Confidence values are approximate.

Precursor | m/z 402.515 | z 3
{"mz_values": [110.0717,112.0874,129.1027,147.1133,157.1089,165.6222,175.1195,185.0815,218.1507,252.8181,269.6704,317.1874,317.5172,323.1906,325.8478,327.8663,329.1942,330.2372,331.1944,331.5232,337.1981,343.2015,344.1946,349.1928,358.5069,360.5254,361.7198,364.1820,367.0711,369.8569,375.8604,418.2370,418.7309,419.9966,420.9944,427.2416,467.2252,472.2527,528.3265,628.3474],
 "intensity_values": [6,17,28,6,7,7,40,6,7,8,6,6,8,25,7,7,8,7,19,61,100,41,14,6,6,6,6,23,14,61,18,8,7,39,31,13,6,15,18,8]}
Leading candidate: RRS(ph)RS(ph)IDR
Assignment confidence: 99%
PTMs: phosphorylation on S3 and phosphorylation on S5; Chemical formula: C40H78N20O19P2; Monoisotopic mass: 1204.5227 Da; Share of listed intensity explained: 22%; Cleavages seen: 2 of 7; Observed mass: 1204.523 Da; Residues the ladder does not order: S3-D7
Fragment assignments: y1 175.12 | b2 2+ 157.11 | y4-H3PO4 472.25 | y5-H3PO4 628.35 | b4-H3PO4 2+ 269.67 | b7-H3PO4 2+ 467.23 | prec-H3PO4 3+ 369.86 | imm R-NH3 112.09

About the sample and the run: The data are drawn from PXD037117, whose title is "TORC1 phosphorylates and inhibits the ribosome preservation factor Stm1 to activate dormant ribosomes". Species listed for the study: Saccharomyces cerevisiae and Homo sapiens. Sample conditions: extract: phosphopeptides (Fe(III)-IMAC enrichment). Spectrometer: Orbitrap Fusion Lumos.